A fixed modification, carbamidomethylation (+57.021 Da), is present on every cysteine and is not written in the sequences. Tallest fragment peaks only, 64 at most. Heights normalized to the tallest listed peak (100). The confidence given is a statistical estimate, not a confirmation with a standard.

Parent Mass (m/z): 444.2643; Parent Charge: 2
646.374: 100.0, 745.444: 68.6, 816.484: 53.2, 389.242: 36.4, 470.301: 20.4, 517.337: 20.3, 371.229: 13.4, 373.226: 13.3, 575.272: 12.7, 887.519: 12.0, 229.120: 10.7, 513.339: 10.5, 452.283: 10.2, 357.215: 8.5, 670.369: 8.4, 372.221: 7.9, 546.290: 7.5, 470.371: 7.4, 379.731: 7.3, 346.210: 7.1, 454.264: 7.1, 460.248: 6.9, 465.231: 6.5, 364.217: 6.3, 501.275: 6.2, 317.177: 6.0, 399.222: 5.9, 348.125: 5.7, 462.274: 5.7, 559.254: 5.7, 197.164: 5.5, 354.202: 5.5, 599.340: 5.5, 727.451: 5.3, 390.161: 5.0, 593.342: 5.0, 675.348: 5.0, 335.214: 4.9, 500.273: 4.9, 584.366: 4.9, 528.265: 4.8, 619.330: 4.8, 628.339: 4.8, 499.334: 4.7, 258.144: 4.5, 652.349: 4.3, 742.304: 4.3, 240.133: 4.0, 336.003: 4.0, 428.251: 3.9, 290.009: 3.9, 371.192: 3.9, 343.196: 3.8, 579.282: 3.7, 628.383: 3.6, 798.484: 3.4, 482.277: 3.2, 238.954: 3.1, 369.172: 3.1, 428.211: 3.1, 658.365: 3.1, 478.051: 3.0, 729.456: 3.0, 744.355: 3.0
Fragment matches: 646.374: y5, 745.444: y6, 816.484: y7, 389.242: y3, 470.301: int. VEKI, 517.337: y4, 371.229: y3-H2O, 373.226: y6++, 887.519: precursor, 229.120: int. VE, 357.215: int. VEK, 364.217: y6-H2O++, 500.273: int. EKIE, 258.144: y2-H2O, 428.251: int. AVEK, 371.192: b4, 343.196: a4, 798.484: y7-H2O
Leading candidate: AAVEKIEK
Estimated confidence: almost certain
Calculated monoisotopic mass: 886.5124 Da
Precursor mass error: +1.9 ppm
Cleavages seen: 5 of 7
Species: Brucella abortus
Observed mass: 886.514 Da

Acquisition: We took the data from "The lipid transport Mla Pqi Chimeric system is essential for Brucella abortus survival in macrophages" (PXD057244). Origin (species): Brucella abortus. The study characterises Mpc, a lipid transport complex with homology to the Mla and Pqi systems, in Brucella abortus, looking at its roles in envelope stress tolerance, macrophage survival and outer membrane vesicle lipid composition. This proteomics dataset is a Strep-tag pull-down of MpcA from a strain carrying chromosomal MpcA-StrepTag, used to identify its interaction partners. Sample details: material: cell lysate; extract: Strep-tag affinity pull-down of MpcA (MagStrep XT beads). The proteins had been digested by trypsin. The mass spectrometer used for acquisition was timsTOF Pro.